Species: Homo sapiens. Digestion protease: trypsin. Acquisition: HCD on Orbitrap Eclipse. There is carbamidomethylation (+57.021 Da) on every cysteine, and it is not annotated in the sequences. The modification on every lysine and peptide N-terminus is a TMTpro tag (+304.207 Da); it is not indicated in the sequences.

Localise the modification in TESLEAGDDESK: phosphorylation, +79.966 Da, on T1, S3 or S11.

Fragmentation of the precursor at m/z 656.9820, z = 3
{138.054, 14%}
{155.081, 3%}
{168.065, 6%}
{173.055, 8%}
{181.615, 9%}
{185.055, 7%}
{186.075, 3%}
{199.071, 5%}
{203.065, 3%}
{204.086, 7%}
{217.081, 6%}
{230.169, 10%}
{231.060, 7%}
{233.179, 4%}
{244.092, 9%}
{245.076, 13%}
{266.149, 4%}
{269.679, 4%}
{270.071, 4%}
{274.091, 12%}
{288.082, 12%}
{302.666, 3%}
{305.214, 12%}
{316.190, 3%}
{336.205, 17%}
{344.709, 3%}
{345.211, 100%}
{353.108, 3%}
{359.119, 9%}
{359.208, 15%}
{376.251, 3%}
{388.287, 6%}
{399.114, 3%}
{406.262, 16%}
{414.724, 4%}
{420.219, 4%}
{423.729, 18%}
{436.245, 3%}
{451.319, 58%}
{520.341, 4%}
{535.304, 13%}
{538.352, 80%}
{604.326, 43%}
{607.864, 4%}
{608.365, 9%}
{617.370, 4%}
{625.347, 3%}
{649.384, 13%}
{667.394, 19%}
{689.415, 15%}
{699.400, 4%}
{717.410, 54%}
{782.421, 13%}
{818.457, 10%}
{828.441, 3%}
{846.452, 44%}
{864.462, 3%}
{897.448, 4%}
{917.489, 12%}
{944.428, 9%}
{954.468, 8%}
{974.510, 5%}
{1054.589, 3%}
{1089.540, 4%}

The site that agrees with b1 at 406.262 and b2 at 535.304 is S3 and not T1. The signal assigned to y2 at 538.352, y3 at 667.394 and y4 at 782.421 is compatible with S3 and not with S11. Position of the modification: S3. Written out: TES[+79.9663]LEAGDDESK.

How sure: 0.99
Annotated peaks: internal GD at 173.06, internal ES-H2O at 199.07, internal DD-CO at 203.07, internal ES at 217.08, internal DD at 231.06, internal AGD at 244.09, internal DE at 245.08, y2 2+ at 269.68, internal GDD at 288.08, intact tag at 305.21, internal AGDD at 359.12, b1 at 406.26, y1 at 451.32, y2-H2O at 520.34, b2 at 535.30, y2 at 538.35, b3-H3PO4 at 604.33, y3-H2O at 649.38, y3 at 667.39, b4-H3PO4 at 717.41, y4 at 782.42, b5-H3PO4 at 846.45, y5 at 897.45, b6-H3PO4 at 917.49, b5 at 944.43, y6 at 954.47, b7-H3PO4 at 974.51, b8-H3PO4 at 1089.54